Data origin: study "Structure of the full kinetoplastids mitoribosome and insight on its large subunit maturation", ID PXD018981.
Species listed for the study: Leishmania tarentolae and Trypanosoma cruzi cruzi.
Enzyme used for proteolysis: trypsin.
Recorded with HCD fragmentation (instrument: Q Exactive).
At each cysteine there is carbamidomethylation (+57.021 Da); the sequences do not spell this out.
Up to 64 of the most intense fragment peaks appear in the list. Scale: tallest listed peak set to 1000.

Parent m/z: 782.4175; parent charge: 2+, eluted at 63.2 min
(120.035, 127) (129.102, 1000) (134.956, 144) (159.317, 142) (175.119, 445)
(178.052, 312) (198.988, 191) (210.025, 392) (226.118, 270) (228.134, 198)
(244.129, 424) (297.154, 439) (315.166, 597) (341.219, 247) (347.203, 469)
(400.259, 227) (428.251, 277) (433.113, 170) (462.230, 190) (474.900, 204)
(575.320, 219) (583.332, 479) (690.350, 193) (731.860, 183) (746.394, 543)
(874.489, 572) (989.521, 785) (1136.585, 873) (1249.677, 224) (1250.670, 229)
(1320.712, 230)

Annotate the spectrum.
175.119 [y1], 347.203 [y3], 583.332 [y5], 746.394 [y6], 874.489 [y7], 989.521 [y8], 1136.585 [y9], 1249.677 [y10], 1320.712 [y11], 244.129 [b2], 315.166 [b3], 428.251 [b4], 575.320 [b5], 690.350 [b6], 226.118 [b2-H2O], 297.154 [b3-H2O], 400.259 [a4]

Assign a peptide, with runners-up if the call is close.
DKALFDKYHVTAR, 0.99

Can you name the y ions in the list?
y1, y3, y5, y6, y7, y8, y9, y10 and y11.

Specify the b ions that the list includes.
b2, b3, b4, b5 and b6.

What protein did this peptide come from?
Uncharacterized protein (LtaPh_2710600, A0A640KKI3, Leishmania tarentolae), residues 935 to 947.

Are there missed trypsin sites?
2, C-terminal to K2 and K7.